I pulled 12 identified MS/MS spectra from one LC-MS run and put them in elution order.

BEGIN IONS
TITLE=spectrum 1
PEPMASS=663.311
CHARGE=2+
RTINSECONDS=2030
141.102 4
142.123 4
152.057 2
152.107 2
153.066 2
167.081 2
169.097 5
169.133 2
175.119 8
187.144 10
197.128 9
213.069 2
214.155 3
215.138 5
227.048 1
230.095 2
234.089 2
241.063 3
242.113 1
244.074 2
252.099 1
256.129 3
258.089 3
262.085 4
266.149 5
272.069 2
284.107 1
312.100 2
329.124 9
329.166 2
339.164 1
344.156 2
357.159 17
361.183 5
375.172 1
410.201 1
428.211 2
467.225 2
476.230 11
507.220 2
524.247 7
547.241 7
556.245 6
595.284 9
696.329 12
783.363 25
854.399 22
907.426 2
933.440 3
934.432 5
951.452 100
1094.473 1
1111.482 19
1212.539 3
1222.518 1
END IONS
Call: LTC[Carbamidomethyl]PASTAYGER, probability 0.99
PTMs: carbamidomethylation on C3; Organism: Cupriavidus metallidurans
Matched peaks:
141.10  PA-28 internal
169.10  PA internal
175.12  y1
187.14  a2
197.13  b2-18
215.14  b2
230.10  C[Carbamidomethyl]P-28 internal
234.09  TC[Carbamidomethyl]-28 internal
244.07  TC[Carbamidomethyl]-18 internal
256.13  PAS internal
258.09  C[Carbamidomethyl]P internal
262.09  TC[Carbamidomethyl] internal
344.16  y3-17
357.16  b3-18
361.18  y3
375.17  b3
428.21  PASTA internal
467.23  y9-18(2+)
476.23  y9(2+)
507.22  y4-17
524.25  y4
547.24  y10-18(2+)
556.25  y10(2+)
595.28  y5
696.33  y6
783.36  y7
854.40  y8
933.44  y9-18
934.43  y9-17
951.45  y9
1111.48  y10
1212.54  y11

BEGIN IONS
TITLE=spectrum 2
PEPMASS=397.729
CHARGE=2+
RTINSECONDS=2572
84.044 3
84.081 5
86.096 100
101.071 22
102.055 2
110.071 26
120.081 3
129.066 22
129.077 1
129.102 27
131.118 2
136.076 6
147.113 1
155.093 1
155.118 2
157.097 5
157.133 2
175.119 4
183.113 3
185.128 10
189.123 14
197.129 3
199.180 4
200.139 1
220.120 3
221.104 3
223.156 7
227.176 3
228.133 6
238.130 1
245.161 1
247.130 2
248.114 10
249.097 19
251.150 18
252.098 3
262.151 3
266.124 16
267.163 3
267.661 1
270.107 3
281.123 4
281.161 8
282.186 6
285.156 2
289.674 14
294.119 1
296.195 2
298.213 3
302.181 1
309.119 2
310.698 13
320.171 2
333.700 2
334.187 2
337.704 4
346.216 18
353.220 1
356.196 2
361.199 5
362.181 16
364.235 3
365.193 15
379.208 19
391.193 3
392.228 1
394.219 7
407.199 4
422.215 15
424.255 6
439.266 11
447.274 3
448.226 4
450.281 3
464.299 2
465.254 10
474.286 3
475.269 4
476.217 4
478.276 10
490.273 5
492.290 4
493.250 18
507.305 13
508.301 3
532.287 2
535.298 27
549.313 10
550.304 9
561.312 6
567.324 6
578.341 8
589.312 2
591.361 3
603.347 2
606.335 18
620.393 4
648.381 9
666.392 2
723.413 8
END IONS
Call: AGVQHLLG, probability 0.99
PTMs: none; Organism: Cupriavidus metallidurans
Matched peaks:
84.04  imm. Q-17
86.10  imm. L/I
101.07  a2
110.07  imm. H
129.07  b2
189.12  y2
200.14  a3
228.13  b3
247.13  b5(2+)
285.16  GVQ internal
333.70  y6(2+)
356.20  b4
364.24  HLL internal
365.19  VQH internal
379.21  QHL internal
422.22  GVQH internal
439.27  y4
465.25  a5
478.28  VQHL internal
492.29  QHLL internal
493.25  b5
567.32  y5
578.34  a6
589.31  b6-17
606.34  b6
666.39  y6
723.41  y7

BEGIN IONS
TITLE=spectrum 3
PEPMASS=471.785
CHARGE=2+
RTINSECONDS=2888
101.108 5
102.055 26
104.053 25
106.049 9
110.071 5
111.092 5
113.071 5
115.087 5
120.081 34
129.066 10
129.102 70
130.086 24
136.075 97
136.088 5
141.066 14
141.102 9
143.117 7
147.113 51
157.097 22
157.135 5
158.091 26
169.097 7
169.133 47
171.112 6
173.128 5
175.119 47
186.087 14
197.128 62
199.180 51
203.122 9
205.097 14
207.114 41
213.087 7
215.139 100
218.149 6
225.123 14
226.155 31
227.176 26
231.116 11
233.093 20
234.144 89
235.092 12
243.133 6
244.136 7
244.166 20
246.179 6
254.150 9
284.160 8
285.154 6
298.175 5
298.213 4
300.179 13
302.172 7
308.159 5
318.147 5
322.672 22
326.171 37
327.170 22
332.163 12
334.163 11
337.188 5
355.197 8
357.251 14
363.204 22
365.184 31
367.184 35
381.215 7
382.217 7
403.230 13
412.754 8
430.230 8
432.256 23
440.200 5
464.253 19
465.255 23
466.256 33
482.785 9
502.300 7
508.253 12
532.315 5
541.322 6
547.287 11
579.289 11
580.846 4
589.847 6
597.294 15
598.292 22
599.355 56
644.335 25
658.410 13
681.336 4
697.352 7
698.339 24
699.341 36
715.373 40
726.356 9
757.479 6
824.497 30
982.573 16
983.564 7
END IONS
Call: NAVTTVLPK, probability 0.90
PTMs: none; Organism: Cupriavidus metallidurans
Matched peaks:
101.11  imm. K
129.10  y1-18
130.09  y1-17
147.11  y1
158.09  a2
186.09  b2
226.16  y2-18
244.17  y2
285.15  b3
357.25  y3
658.41  y6
757.48  y7
Likely also present: LIAPDSGLR/2 at m/z 471.27, with y1 175.12, b2 227.18, b3 298.21, y4 432.26, y6 644.34, y7 715.37

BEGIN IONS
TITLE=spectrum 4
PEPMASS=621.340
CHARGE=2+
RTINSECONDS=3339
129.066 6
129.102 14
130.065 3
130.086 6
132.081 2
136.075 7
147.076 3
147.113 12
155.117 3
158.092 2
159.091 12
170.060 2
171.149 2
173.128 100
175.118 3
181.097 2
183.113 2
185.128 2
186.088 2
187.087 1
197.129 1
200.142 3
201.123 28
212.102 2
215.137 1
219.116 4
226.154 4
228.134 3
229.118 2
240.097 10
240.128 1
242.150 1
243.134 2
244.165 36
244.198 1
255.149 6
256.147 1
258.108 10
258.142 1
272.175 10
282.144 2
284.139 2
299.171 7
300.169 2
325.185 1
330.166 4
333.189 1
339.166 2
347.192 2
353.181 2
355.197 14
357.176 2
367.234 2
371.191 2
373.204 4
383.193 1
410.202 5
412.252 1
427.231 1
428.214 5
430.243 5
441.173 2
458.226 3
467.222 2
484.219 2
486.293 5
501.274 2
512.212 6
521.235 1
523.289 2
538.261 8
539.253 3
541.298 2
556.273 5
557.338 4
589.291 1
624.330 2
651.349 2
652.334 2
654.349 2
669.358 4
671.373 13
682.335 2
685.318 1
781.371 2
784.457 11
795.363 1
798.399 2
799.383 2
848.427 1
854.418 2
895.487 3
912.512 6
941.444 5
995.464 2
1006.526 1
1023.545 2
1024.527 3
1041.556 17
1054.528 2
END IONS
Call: TVEQINALEPK, probability 0.99
PTMs: none; Organism: Cupriavidus metallidurans
Matched peaks:
129.10  y1-18
130.09  y1-17
147.11  y1
158.09  NA-28 internal
173.13  a2
183.11  b2-18
185.13  AL internal
186.09  NA internal
201.12  b2
215.14  LE-28 internal
226.15  y2-18
228.13  IN internal
229.12  VE internal
240.10  EQ-18 internal
242.15  QI internal
243.13  LE internal
244.17  y2
258.11  EQ internal
299.17  INA internal
330.17  b3
339.17  VEQ-18 internal
353.18  EQI-18 internal
355.20  y3-18
357.18  VEQ internal
371.19  EQI internal
373.20  y3
427.23  QINA internal
428.21  NALE internal
458.23  b4
486.29  y4
654.35  y6-17
671.37  y6
784.46  y7
895.49  y8-17
912.51  y8
1023.55  y9-18
1024.53  y9-17
1041.56  y9

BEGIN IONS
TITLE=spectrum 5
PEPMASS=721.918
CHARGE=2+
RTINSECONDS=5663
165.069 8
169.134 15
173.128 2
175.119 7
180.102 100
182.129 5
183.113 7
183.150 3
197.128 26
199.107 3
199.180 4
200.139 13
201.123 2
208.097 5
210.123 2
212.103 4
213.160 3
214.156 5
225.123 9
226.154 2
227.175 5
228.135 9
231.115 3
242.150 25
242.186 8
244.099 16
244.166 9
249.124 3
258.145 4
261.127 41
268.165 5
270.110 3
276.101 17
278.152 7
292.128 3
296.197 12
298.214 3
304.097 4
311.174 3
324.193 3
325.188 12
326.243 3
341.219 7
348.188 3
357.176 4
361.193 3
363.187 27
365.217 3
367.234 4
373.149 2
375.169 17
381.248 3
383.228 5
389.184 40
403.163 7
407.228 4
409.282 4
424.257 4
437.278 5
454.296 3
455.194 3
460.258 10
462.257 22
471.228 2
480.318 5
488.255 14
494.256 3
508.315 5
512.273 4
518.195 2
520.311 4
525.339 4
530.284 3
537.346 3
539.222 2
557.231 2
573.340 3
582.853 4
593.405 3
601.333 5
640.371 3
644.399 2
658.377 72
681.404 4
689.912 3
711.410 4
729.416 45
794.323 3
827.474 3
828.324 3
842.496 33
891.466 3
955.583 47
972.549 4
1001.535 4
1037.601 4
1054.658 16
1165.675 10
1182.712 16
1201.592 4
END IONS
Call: LM[Oxidation]QVLLAPVVSEK, probability 0.99
PTMs: oxidation on M2; Organism: Cupriavidus metallidurans
Matched peaks:
197.13  b2-64
199.18  LL-28 internal
200.14  QV-28 internal
213.16  VL internal
227.18  LL internal
228.14  QV internal
258.15  y2-18
261.13  b2
268.17  APV internal
276.10  M[Oxidation]Q internal
296.20  PVV internal
298.21  LLA internal
325.19  b3-64
326.24  VLL internal
341.22  QVL internal
361.19  a3
363.19  y3
367.23  APVV internal
375.17  M[Oxidation]QV internal
381.25  LAPV internal
383.23  PVVS internal
389.18  b3
424.26  b4-64
460.26  a4
462.26  y4
471.23  b4-17
488.26  b4
512.27  PVVSE internal
573.34  a5
582.85  y11-18(2+)
601.33  b5
640.37  y6-18
658.38  y6
711.41  y7-18
729.42  y7
842.50  y8
955.58  y9
1054.66  y10
1165.68  y11-17
1182.71  y11

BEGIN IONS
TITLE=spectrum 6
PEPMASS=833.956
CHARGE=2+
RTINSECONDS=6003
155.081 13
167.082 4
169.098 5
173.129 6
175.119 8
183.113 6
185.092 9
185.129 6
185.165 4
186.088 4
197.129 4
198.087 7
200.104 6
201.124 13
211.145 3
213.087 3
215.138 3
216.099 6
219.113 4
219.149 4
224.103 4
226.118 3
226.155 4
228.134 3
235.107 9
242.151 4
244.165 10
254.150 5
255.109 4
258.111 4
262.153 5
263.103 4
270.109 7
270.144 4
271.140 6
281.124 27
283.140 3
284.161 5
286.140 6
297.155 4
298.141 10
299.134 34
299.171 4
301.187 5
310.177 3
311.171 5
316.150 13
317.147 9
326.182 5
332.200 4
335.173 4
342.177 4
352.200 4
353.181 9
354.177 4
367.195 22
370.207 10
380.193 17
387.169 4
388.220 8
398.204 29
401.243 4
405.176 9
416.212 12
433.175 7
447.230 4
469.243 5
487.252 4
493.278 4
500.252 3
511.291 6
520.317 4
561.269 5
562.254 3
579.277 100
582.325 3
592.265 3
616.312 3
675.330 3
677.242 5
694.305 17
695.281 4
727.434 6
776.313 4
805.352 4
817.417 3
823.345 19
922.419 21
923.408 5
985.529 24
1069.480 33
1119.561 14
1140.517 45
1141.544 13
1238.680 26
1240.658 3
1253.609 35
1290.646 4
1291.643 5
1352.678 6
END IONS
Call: VTDIPGVPADTDLVVR, probability 0.90
PTMs: none; Organism: Cupriavidus metallidurans
Matched peaks:
173.13  a2
175.12  y1
183.11  b2-18
201.12  b2
298.14  b3-18
316.15  b3
985.53  y9
1238.68  y12
Likely also present: GGTTVIAFVEDPDGYK/2 at m/z 834.91, with b3 216.10, y2 310.18, b4 317.15, y3 367.20, b5 416.21, y5 579.28, y6 694.31, y7 823.35, y8 922.42, y9 1069.48, y10 1140.52, y11 1253.61, y12 1352.68

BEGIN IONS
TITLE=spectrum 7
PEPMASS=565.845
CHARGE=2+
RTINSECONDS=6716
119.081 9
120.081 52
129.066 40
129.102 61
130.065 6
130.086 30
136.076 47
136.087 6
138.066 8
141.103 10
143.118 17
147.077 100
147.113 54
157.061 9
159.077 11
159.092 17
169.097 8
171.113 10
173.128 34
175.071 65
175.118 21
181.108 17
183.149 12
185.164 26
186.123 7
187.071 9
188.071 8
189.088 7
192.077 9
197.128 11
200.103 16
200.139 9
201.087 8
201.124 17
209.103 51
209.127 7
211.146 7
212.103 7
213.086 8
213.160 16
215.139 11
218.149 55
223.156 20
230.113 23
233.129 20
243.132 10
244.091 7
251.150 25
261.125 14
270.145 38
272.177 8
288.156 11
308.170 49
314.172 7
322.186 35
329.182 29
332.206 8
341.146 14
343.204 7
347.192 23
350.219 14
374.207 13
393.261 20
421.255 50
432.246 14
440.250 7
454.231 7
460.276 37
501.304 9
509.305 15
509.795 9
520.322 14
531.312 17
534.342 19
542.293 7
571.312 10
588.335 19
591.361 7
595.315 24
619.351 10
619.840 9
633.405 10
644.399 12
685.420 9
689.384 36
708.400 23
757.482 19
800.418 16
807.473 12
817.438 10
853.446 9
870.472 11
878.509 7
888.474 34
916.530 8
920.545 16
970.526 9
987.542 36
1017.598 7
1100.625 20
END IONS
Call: IPYLLVIGDK, probability 0.90
PTMs: none; Organism: Cupriavidus metallidurans
Matched peaks:
129.10  y1-18
130.09  y1-17
136.08  imm. Y
147.11  y1
183.15  a2
211.15  b2
374.21  b3
432.25  y4
509.31  y9(2+)
531.31  y5
644.40  y6
757.48  y7
920.55  y8
1017.60  y9
Likely also present: SSLVAHLVAQTQLEAK/3 at m/z 565.65, with b2 175.07, y2 218.15, b3 288.16, y3 347.19, y4 460.28, y5 588.34, y6 689.38, b7 708.40, b8 807.47, y7 817.44, b9 878.51, y8 888.47, y9 987.54, y10 1100.63

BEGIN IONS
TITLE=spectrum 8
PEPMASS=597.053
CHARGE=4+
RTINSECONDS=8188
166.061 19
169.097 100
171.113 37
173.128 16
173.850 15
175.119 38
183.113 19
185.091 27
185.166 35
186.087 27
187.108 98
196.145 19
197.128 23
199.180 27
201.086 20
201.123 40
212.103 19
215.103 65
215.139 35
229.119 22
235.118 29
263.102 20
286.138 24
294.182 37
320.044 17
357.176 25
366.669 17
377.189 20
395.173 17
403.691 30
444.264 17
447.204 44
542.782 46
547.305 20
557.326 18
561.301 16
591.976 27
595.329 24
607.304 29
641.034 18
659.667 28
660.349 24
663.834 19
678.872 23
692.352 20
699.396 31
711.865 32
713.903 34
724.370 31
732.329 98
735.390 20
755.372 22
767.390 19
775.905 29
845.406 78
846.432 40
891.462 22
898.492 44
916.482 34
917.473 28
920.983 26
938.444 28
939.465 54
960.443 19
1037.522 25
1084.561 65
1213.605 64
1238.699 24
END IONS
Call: VDPPHDLGDILEGEFRPGFFK, probability 0.90
PTMs: none; Organism: Cupriavidus metallidurans
Matched peaks:
187.11  a2
215.10  b2
286.14  DLG internal
294.18  y2
542.78  y9(2+)
595.33  y5
607.30  y10(2+)
659.67  y17(3+)
724.37  y19(3+)
898.49  y7
1037.52  y18(2+)
1084.56  y9
1213.61  y10

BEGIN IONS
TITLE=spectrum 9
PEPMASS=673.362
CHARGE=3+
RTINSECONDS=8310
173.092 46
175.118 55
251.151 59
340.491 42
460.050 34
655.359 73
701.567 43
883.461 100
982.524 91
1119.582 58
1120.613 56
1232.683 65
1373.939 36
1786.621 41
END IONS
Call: ATGSNLEIIHVIDYGFLR, probability 0.90
PTMs: none; Organism: Cupriavidus metallidurans
Matched peaks:
173.09  b2
175.12  y1
251.15  IH internal
655.36  y5
883.46  y7
982.52  y8
1119.58  y9
1232.68  y10

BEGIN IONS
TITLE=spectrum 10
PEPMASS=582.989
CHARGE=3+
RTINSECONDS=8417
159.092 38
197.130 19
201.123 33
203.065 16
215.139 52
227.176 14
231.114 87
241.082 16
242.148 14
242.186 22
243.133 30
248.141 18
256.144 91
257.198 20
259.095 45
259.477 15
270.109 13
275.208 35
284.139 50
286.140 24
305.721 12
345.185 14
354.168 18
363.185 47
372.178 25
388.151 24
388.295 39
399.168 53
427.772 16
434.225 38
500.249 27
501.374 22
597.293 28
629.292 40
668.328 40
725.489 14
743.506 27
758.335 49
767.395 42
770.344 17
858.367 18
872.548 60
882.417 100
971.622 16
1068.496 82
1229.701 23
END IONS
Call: QFEIEEVEELLLKK, probability 0.99
PTMs: none; Organism: Cupriavidus metallidurans
Matched peaks:
248.14  a2
257.20  y2-18
275.21  y2
354.17  EIE-18 internal
372.18  EIE internal
388.15  b3-17
388.30  y3
427.77  y7-18(2+)
500.25  b4-18
501.37  y4
629.29  b5-18
725.49  y6-18
743.51  y6
758.34  b6-18
872.55  y7
971.62  y8
1229.70  y10

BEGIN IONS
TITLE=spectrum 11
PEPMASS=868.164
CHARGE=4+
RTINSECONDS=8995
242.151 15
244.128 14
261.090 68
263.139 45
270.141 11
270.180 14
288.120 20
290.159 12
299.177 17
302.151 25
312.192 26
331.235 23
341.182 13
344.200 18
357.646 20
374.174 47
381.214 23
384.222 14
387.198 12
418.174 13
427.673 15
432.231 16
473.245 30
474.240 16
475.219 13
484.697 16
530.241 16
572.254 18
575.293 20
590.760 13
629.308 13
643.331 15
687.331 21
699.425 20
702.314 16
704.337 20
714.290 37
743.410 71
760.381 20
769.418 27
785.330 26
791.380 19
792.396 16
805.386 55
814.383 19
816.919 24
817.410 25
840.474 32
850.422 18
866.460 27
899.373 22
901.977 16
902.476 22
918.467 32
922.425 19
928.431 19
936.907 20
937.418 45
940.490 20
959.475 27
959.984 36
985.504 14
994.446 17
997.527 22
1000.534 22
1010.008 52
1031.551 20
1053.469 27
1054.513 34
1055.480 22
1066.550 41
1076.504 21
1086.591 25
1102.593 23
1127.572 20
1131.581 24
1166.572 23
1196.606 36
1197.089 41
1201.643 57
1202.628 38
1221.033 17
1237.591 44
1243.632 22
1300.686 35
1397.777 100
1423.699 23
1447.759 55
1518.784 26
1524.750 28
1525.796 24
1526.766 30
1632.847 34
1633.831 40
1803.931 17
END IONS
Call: HVASM[Oxidation]GDANSTEFNLDTEHPVVALITEWVDR, probability 0.90
PTMs: oxidation on M5; Organism: Cupriavidus metallidurans
Matched peaks:
270.18  VVA internal
290.16  b3-18
357.65  b7(2+)
484.70  b10-18(2+)
575.29  y4
704.34  y5
714.29  b7
785.33  b8
805.39  y6
899.37  b9
918.47  y7
940.49  y16(2+)
1031.55  y8
1102.59  y9
1127.57  y19(2+)
1201.64  y10
1397.78  y12

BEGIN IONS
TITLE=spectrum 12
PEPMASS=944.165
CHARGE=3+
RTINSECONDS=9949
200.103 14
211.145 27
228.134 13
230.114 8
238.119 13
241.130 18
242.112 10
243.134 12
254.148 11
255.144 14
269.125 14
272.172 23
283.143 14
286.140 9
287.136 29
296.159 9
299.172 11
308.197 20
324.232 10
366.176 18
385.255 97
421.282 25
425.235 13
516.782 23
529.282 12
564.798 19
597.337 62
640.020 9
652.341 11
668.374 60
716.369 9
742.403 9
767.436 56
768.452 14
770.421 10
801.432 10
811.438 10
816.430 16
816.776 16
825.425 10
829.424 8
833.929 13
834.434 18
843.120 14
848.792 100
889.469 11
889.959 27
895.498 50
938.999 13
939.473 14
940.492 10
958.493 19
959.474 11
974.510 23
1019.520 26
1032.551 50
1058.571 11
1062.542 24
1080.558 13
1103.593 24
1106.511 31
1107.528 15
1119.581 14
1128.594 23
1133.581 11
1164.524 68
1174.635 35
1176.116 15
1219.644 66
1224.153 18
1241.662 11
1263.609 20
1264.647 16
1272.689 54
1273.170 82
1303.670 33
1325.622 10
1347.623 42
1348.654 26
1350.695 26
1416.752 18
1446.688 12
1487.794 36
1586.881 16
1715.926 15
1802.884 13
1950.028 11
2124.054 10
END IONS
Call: GAGTPPLLSSFSEVALEAAHQVAPDLPR, probability 0.99
PTMs: none; Organism: Cupriavidus metallidurans
Matched peaks:
211.15  PL internal
228.13  QV internal
230.11  AGT internal
243.13  LE internal
255.14  y2-17
269.13  b4-18
272.17  y2
287.14  b4
296.16  TPP internal
299.17  y5(2+)
308.20  PPL internal
366.18  b5-18
385.26  y3
421.28  PPLL internal
516.78  y9(2+)
597.34  y5
652.34  y12(2+)
668.37  y6
767.44  y7
895.50  y8
959.47  b20-18(2+)
1032.55  y9
1062.54  y20(2+)
1103.59  y10
1174.64  y11
1224.15  y23(2+)
1272.69  y24(2+)
1303.67  y12
1416.75  y13
1487.79  y14
1586.88  y15
1715.93  y16
1950.03  y18
2124.05  y20

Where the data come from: The sample was sourced from Cupriavidus metallidurans CH34. Conditions of this sample: medium: Tris-buffered mineral salt medium with sodium gluconate. Digest: trypsin. Spectra were recorded on Orbitrap Exploris 480 using HCD fragmentation.